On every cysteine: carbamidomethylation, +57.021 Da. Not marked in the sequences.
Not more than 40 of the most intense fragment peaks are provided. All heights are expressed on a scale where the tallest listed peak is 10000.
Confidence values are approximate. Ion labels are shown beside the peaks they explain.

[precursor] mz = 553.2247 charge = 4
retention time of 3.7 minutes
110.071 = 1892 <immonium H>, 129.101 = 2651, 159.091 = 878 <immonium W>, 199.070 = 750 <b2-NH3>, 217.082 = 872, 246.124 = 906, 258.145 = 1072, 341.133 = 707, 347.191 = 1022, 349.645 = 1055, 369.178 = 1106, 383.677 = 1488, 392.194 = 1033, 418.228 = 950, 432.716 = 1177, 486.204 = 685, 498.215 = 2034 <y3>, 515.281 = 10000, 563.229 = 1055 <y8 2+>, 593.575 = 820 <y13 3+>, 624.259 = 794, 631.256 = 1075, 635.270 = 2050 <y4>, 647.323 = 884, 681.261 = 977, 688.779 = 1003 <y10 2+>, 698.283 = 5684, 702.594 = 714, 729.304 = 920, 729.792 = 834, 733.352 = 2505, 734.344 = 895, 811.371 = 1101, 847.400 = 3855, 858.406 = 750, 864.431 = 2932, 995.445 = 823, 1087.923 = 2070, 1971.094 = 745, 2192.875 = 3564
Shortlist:
1) QSSESWENHTTCQHCYR | 0.90
Molecular formula: C89H128N30O33S2
Monoisotopic mass: 2208.8701 Da
Precursor error: -0.2 ppm
Intensity explained: 16%
Bonds covered: 5 of 16
Observed mass: 2208.870 Da

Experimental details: Cleavage enzyme: trypsin. Recorded on Orbitrap Fusion Lumos.